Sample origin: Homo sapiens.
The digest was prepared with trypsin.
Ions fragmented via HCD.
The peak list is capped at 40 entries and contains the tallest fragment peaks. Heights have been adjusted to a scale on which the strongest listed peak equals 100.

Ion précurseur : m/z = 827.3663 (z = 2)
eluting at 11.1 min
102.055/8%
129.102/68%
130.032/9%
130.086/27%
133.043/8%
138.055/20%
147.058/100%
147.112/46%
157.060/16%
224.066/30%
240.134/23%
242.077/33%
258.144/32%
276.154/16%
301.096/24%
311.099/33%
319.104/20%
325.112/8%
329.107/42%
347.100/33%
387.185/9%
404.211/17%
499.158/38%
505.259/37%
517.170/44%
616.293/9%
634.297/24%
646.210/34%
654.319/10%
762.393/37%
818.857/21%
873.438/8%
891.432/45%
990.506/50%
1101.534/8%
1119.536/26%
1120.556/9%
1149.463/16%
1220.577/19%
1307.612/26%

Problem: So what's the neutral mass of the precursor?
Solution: Computed: 1652.718 Da. Method: (m/z − 1.00728) × 2.

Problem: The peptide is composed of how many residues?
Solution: 14 amino acid residues.

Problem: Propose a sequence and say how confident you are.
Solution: [+42.0106]-GSC[+57.0215]STEVEKETQEK, 99%

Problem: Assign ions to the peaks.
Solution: y1-H2O at 129.102 | y8 at 990.506 | y1 at 147.112 | y7 at 891.432 | b5-H2O at 517.170 | y6 at 762.393 | y4 at 505.259 | b6-H2O at 646.210 | b3 at 347.100 | y2-H2O at 258.144 | y1-NH3 at 130.086 | y9 at 1119.536 | y11 at 1307.612 | y5 at 634.297 | precursor-NH3^2 at 818.857 | a3 at 319.104 | y10 at 1220.577 | y3 at 404.211 | b10 at 1149.463 | y2 at 276.154 | y11^2 at 654.319 | y5-H2O at 616.293 | y3-NH3 at 387.185 | imm C(cam) at 133.043 | y7-H2O at 873.438 | imm E at 102.055 | y9-H2O at 1101.534

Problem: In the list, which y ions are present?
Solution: y1, y2, y3, y4, y5, y6, y7, y8, y9, y10 and y11.

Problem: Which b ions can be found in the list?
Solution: b3 and b10.

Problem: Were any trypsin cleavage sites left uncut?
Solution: The missed-cleavage count is 1, with no cut after K9.